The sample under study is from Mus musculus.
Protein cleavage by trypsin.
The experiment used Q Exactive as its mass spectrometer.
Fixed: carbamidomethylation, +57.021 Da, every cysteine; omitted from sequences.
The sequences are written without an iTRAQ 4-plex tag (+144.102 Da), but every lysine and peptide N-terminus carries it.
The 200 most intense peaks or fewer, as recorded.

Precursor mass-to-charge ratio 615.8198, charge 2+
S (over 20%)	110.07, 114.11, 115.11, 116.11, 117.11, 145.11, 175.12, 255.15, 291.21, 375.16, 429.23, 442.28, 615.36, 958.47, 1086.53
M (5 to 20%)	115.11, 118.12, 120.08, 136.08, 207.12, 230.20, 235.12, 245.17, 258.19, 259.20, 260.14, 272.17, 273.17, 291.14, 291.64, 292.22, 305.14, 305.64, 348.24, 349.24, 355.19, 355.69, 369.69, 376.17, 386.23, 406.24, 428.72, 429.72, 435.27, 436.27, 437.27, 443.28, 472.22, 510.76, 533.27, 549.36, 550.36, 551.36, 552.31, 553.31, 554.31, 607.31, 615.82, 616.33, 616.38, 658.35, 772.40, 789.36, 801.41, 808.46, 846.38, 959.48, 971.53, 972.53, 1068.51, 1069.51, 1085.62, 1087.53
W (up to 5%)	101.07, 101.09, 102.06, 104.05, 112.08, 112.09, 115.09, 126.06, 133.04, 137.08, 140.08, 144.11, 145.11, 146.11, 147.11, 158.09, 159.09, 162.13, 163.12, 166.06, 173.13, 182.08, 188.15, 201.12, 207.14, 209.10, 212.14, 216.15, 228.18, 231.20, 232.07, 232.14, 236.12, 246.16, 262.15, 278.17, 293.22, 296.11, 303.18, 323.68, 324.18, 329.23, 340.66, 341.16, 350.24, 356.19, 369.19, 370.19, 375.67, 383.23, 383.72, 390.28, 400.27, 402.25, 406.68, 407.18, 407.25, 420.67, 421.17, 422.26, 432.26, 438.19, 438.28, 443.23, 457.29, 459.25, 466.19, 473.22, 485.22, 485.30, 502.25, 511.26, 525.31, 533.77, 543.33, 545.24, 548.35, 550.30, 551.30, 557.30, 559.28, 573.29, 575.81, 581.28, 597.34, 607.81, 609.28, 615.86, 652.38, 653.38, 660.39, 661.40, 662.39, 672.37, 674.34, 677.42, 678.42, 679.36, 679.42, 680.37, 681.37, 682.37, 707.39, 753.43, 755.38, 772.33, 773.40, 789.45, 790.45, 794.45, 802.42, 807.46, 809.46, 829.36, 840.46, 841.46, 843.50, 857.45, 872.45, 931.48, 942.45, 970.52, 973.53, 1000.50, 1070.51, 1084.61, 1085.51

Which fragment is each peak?
175.12 is y1 +R, 272.17 is y2 +P, 442.28 is y4 +GL, 557.30 is y5 +D, 658.35 is y6 +T, 772.40 is y7 +N, 958.47 is y8 +W, 273.17 is b1 +Q, 459.25 is b2 +W, 573.29 is b3 +N, 674.34 is b4 +T, 789.36 is b5 +D, 846.38 is b6 +G, 158.09 is y1-17, 255.15 is y2-17, 772.33 is b5-17, 829.36 is b6-17, 942.45 is b7-17, 245.17 is a1, 607.31 is prec-17(2+), 615.82 is prec(2+), 101.07 is immonium Q, 112.09 is immonium R-17, 159.09 is immonium W, 145.11 is intact tag, 114.11 is reporter ion, 115.11 is reporter ion, 115.11 is reporter ion, 116.11 is reporter ion, 117.11 is reporter ion, 118.12 is reporter ion+i, 146.11 is intact tag+i, 443.28 is y4+i, 607.81 is prec-17(2+)+i, 616.33 is prec(2+)+i, 773.40 is y7+i, 959.48 is y8+i

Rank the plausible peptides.
QWNTDGLPR (99%)

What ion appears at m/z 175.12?
It is y1 at m/z 175.12: the last residue (R), charge 1+.